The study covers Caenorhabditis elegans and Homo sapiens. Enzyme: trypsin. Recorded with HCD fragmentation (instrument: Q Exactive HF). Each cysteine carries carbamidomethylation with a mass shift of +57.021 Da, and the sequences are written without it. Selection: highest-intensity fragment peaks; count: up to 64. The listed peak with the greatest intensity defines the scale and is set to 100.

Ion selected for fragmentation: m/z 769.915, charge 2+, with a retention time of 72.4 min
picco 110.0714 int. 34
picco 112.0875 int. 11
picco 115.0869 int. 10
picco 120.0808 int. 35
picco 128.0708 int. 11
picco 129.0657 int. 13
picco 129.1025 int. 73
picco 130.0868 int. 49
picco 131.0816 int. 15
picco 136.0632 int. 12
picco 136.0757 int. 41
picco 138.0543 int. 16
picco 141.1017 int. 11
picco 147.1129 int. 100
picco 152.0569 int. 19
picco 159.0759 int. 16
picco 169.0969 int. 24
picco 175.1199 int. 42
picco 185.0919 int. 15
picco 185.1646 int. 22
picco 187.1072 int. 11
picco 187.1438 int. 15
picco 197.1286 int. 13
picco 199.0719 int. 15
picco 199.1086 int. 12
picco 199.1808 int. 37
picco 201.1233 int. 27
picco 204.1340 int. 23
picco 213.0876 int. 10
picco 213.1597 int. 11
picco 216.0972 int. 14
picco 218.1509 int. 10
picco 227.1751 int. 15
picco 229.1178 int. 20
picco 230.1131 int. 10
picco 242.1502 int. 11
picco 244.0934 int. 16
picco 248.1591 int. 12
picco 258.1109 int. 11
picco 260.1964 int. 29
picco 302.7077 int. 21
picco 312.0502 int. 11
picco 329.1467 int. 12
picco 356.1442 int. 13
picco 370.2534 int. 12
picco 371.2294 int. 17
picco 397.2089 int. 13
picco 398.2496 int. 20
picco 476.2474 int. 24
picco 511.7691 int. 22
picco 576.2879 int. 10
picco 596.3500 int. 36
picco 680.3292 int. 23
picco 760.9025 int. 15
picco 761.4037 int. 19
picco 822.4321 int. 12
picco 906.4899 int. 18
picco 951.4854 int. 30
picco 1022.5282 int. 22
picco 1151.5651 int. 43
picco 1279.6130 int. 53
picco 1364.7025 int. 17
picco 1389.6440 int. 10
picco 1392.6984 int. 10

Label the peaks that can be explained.
147.1129 y(1) +K; 260.1964 y(2) +I; 398.2496 b(4); 596.3500 b(6) +PT; 951.4854 b(9) +PEE; 476.2474 b(9)(2+); 1022.5282 b(10) +A; 511.7691 b(10)(2+); 1151.5651 b(11) +E; 576.2879 b(11)(2+); 1279.6130 b(12) +Q; 1392.6984 b(13) +I; 129.1025 y(1)-H2O; 130.0868 y(1)-NH3; 371.2294 y(3)-NH3; 1364.7025 y(13)-H2O; 370.2534 a(4); 760.9025 prec-H2O(2+); 761.4037 prec-NH3(2+); 242.1502 internal AGL; 329.1467 internal AEQ; 356.1442 internal PEE; 112.0875 R-NH3 immonium

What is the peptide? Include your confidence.
RAGLPTPEEAEQIK
Est. probability: 99%

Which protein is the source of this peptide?
2O16 (2O16, G5EC67, Caenorhabditis elegans), residues 218 to 231.